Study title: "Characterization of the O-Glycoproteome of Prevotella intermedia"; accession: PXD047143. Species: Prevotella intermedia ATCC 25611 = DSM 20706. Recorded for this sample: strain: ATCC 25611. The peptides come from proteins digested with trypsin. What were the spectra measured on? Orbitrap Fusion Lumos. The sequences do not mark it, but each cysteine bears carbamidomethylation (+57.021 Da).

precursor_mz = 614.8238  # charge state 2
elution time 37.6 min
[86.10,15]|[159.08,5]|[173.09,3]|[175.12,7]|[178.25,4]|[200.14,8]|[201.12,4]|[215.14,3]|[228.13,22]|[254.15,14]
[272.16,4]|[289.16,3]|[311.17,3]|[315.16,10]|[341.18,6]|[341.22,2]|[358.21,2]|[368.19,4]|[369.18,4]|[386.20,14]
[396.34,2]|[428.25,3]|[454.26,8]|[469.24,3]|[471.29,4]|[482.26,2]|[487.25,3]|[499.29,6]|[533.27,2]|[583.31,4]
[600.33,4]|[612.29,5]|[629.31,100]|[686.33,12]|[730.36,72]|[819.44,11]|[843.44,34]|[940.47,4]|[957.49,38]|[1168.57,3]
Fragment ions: 175.12 = y1+ | 289.16 = y2+ | 629.31 = y5+ | 315.16 = y5++ | 730.36 = y6+ | 843.44 = y7+ | 957.49 = y8+ | 159.08 = b2+ | 272.16 = b3+ | 386.20 = b4+ | 499.29 = b5+ | 600.33 = b6+ | 612.29 = y5-NH3+ | 940.47 = y8-NH3+ | 254.15 = b3-H2O+ | 368.19 = b4-H2O+ | 369.18 = b4-NH3+ | 482.26 = b5-NH3+ | 583.31 = b6-NH3+ | 358.21 = a4+ | 471.29 = a5+ | 200.14 = int LN-CO | 201.12 = int SL | 215.14 = int IT | 228.13 = int LN | 341.22 = int LNI | 428.25 = int SLNI | 86.10 = L/I immonium
Leading candidate: ASLNITPGWNR
How sure: 0.99
Modifications: none; Formula: C54H85N17O16; Calculated mass: 1227.6360 Da; Error: -2.4 ppm; Explained intensity: 87%; Residues the ladder does not order: A1-S2, P7-W9